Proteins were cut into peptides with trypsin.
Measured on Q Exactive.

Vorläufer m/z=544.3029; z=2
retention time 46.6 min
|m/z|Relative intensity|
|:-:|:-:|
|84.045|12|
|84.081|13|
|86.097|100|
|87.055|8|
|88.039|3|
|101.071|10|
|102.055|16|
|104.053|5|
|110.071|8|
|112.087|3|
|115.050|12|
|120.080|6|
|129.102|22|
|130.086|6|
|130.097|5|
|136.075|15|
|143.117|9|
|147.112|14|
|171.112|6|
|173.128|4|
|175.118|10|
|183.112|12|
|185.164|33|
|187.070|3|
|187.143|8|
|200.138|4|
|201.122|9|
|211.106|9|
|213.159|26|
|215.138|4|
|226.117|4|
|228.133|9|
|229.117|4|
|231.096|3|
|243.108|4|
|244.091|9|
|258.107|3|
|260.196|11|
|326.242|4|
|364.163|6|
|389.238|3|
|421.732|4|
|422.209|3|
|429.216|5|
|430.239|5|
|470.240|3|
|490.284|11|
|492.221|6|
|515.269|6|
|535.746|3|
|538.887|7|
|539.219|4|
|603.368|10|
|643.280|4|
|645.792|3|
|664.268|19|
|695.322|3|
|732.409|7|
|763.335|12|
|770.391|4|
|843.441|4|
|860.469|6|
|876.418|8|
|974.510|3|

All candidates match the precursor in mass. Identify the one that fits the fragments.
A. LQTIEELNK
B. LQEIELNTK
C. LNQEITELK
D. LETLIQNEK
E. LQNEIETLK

C.

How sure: secure, 99%
Labelled peaks: y1 +K 147.11, y2 +L 260.20, y3 +E 389.24, y4 +T 490.28, y5 +I 603.37, y6 +E 732.41, y7 +Q 860.47, y8 +N 974.51, b2 +LN 228.13, y1-18 129.10, y1-17 130.09, y7-17 843.44, y7-18^2 421.73, b2-17 211.11, a2 200.14, Imm-E-18 84.05, Imm-K-17 84.08, Imm-L/I 86.10, Imm-N 87.06, Imm-Q 101.07, Imm-E 102.06